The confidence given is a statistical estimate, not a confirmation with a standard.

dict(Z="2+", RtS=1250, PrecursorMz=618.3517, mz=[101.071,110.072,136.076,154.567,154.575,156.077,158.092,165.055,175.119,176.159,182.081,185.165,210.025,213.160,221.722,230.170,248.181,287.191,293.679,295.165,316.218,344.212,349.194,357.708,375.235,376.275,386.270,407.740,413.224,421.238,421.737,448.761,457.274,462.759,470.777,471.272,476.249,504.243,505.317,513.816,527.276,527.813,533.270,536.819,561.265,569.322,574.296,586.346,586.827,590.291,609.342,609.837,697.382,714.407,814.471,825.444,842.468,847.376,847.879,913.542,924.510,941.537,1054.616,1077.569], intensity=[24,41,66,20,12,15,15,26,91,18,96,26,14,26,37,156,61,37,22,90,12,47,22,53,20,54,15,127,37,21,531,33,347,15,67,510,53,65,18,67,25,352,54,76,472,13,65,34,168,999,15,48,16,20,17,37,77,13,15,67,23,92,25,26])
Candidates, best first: {"(+229.16)-RAEQQVLY": 0.99}
Calculated monoisotopic mass: 1234.6873 Da
Precursor neutral mass: 1234.689 Da
Cleavage: one end was not made by the enzyme
Order taken from the database: A2-E3
Fragment assignments:
101.071,immonium Q
136.076,immonium Y
182.081,y1
230.170,whole tag
295.165,y2
349.194,b4-NH3++
357.708,b4++
386.270,b1
413.224,b5-NH3++
421.737,b5++
462.759,b6-NH3++
471.272,b6++
527.813,b7++
569.322,b3-NH3
586.346,b3
609.342,prec-H2O++
609.837,prec-NH3++
697.382,b4-NH3
714.407,b4
814.471,a5
825.444,b5-NH3
842.468,b5
913.542,a6
924.510,b6-NH3
941.537,b6
1054.616,b7

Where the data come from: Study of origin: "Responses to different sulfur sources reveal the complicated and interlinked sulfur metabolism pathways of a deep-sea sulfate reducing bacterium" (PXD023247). The sample comes from Oceanidesulfovibrio marinus. Sample details: run type: fraction series; strain: CS1; material: cells. The enzyme used for digestion was trypsin. The measurements used Q Exactive Plus as the mass spectrometer and HCD for fragmentation.